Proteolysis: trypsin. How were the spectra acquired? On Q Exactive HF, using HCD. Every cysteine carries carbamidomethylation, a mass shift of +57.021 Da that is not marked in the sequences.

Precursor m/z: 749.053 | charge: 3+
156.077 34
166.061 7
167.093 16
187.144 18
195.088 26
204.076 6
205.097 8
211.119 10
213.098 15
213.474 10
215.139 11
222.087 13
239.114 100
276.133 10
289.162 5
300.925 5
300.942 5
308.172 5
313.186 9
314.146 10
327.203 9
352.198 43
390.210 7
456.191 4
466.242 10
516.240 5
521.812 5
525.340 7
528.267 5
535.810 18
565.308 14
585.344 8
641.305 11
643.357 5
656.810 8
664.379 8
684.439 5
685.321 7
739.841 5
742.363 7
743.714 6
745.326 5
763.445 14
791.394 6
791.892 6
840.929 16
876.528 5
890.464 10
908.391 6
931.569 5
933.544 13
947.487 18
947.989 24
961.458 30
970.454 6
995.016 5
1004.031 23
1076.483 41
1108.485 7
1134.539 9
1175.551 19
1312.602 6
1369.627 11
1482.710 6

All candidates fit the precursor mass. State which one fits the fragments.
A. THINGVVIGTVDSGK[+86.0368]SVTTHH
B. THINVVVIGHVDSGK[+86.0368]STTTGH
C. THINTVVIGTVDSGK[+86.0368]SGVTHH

B, THINVVVIGHVDSGK[+86.0368]STTTGH.

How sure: 90%
Assignments: b2 at 239.11, b3 at 352.20, y10 at 1076.48, y1 at 156.08, y9 at 961.46, y2-H2O at 195.09, y18²⁺ M+1 at 947.99, y19²⁺ at 1004.03, y11 at 1175.55, y18²⁺ at 947.49, b10²⁺ at 535.81, y16²⁺ at 840.93, y2 at 213.10, b5 at 565.31, b7 at 763.45, b9 at 933.54, y13 at 1369.63, b4 at 466.24, y3 at 314.15, y17²⁺ at 890.46, a2 at 211.12, internal-INV at 327.20, internal-NVV at 313.19, y12²⁺ at 656.81, b11²⁺ at 585.34, b6 at 664.38, y13²⁺ at 685.32, y12 at 1312.60, y14 at 1482.71, y15²⁺ M+1 at 791.89, y15²⁺ at 791.39, b8 at 876.53, y5 at 516.24, internal-IGH at 308.17, y19-H2O²⁺ at 995.02